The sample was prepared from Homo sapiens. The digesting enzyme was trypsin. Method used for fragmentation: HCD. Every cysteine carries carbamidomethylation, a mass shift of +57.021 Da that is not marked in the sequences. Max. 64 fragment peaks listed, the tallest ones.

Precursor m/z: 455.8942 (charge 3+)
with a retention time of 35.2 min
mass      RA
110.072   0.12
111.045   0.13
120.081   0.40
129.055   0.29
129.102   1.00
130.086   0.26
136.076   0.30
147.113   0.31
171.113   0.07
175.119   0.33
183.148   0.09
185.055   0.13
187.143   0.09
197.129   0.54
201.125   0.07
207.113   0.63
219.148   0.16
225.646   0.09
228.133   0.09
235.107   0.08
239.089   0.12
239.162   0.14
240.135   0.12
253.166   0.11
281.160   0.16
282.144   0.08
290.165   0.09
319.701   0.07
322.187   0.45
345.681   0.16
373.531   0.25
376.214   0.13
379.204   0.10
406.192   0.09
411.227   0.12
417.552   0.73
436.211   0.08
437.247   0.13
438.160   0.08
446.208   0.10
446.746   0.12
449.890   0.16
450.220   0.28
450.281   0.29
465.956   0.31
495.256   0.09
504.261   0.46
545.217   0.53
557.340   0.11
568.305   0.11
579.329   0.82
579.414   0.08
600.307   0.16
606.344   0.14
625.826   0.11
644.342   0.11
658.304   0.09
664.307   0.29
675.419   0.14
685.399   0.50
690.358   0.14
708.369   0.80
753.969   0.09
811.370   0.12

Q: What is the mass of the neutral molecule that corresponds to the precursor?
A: Applying (m/z − 1.00728) × 3 yields 1364.661 Da.

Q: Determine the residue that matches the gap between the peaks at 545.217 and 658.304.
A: A difference of 113.087 is observed; it matches leucine or isoleucine (L/I), residue mass 113.084.

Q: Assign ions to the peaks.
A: 175.119: y1 | 322.187: y2 | 450.281: y3 | 225.646: y3^2 | 579.329: y4 | 290.165: y4^2 | 708.369: y5 | 411.227: y6^2 | 446.746: y7^2 | 504.261: y8^2 | 568.305: y9^2 | 625.826: y10^2 | 417.552: y10^3 | 545.217: b5 | 658.304: b6 | 281.160: y4-H2O^2 | 690.358: y5-H2O | 345.681: y5-H2O^2 | 495.256: y8-H2O^2 | 449.890: precursor-H2O^3 | 450.220: precursor-NH3^3 | 120.081: Imm-F

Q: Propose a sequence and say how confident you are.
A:
* DDKDAIEEKFR (prob. 0.99)